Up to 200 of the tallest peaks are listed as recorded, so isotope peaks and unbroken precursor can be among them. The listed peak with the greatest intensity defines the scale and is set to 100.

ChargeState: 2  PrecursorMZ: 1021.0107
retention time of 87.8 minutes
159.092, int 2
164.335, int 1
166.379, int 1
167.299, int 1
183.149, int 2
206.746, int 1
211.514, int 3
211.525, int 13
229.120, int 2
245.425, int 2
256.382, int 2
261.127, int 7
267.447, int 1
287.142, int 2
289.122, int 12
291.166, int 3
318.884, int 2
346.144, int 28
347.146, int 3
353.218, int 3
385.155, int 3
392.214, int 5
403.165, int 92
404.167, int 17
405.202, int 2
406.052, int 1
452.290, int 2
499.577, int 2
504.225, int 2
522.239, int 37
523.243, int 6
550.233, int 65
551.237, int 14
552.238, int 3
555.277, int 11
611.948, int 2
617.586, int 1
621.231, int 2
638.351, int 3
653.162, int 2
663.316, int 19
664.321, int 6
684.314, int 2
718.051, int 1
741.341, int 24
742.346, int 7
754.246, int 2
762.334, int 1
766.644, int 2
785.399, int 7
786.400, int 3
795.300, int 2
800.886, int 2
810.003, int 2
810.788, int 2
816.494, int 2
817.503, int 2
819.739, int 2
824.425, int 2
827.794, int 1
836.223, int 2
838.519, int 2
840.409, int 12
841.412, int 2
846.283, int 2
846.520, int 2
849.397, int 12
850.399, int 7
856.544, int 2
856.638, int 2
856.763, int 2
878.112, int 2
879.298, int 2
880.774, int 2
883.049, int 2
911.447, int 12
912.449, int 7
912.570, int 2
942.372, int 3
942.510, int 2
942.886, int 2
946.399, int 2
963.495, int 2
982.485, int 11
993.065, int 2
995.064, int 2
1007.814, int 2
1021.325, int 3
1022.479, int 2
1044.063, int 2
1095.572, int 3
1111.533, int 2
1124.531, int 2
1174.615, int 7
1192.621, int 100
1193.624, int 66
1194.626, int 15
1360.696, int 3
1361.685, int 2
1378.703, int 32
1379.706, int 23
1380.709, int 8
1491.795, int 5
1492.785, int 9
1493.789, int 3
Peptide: [Formyl]-M[Oxidation]LGGFLWPLAAVGEYTSGK
Estimated confidence: probable, 90%
Modifications: formylation on the N-terminus and oxidation on M1 | Calculated mass: 2040.0027 Da | Precursor error: +2.1 ppm | Bonds covered: 15 of 18 | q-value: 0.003 | Source protein: Photosystem I reaction center subunit III (psaF, P29256) | Location: 134-152 | Organism: Synechocystis sp. | Measured neutral mass: 2040.007 Da
Fragment matches:
159.092: Imm-W
261.127: a2
289.122: b2
291.166: y3
346.144: b3
347.146: b3 isotope
353.218: internal PLAA
385.155: b4-18
392.214: y4
403.165: b4
404.167: b4 isotope
452.290: internal PLAAV
522.239: a5
523.243: a5 isotope
550.233: b5
551.237: b5 isotope
552.238: b5 2nd isotope
555.277: y5
663.316: b6
664.321: b6 isotope
684.314: y6
741.341: y7
742.346: y7 isotope
785.399: b7-64
786.400: b7-64 isotope
840.409: y8
841.412: y8 isotope
849.397: b7
850.399: b7 isotope
911.447: y9
912.449: y9 isotope
982.485: y10
1095.572: y11
1174.615: y12-18
1192.621: y12
1193.624: y12 isotope
1194.626: y12 2nd isotope
1360.696: y13-18
1378.703: y13
1379.706: y13 isotope
1380.709: y13 2nd isotope
1491.795: y14

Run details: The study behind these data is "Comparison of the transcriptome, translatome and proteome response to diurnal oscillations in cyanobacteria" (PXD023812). organism=Synechocystis sp. PCC 6803 substr. GT-I. Sample conditions: strain: PCC 6803 substrain GT-I; material: cells; medium: BG-11; setting: turbidostat photobioreactor, artificial day-night light regime, 7% CO2. Cleavage enzyme: trypsin. The instrument in this experiment was Q Exactive HF; ions were fragmented by HCD.